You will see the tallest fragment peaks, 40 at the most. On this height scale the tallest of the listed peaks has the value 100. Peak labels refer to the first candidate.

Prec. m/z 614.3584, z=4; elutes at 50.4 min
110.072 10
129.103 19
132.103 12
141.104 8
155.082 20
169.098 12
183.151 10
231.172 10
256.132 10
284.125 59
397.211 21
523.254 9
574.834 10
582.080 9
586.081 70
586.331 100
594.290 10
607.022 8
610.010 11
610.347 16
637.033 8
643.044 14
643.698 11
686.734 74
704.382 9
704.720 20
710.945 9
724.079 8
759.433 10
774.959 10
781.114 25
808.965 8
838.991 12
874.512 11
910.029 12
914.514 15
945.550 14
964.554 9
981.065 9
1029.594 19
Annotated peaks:
* 110.072 = imm(H)
* 132.103 = y1
* 183.151 = a2
* 231.172 = y2
* 284.125 = int(PGE)
* 397.211 = b4
* 523.254 = int(PGEPAA)
* 586.081 = y22(4+)
* 586.331 = y22(4+) 13C
* 607.022 = y16(3+)
* 686.734 = y19(3+)
* 774.959 = y13(2+)
* 781.114 = y22(3+)
* 838.991 = y14(2+)
* 874.512 = y15(2+)
* 910.029 = y16(2+)
* 945.550 = y17(2+)
* 981.065 = y18(2+)
* 1029.594 = y19(2+)
Likeliest peptide: IPGEPAAAAQELVRLLHEEAKVL (confidence 90%)
PTMs: none
Monoisotopic mass: 2453.3642 Da
Explained intensity: 67%
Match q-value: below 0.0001
Protein's organism: Acididesulfobacillus acetoxydans
Order not fixed by the main ion series: P2-E4, E11-K21

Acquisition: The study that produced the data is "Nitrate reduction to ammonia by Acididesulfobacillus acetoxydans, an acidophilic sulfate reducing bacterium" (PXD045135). The sample was sourced from Acididesulfobacillus acetoxydans. Sample details: strain: DSM 29876; material: cells; medium: anoxic basal medium with glycerol and yeast extract; time: mid-exponential phase; treatment: sulfate as electron acceptor (20 mM sulfate). The digestion used trypsin. Recorded with HCD fragmentation (instrument: Orbitrap Exploris 480).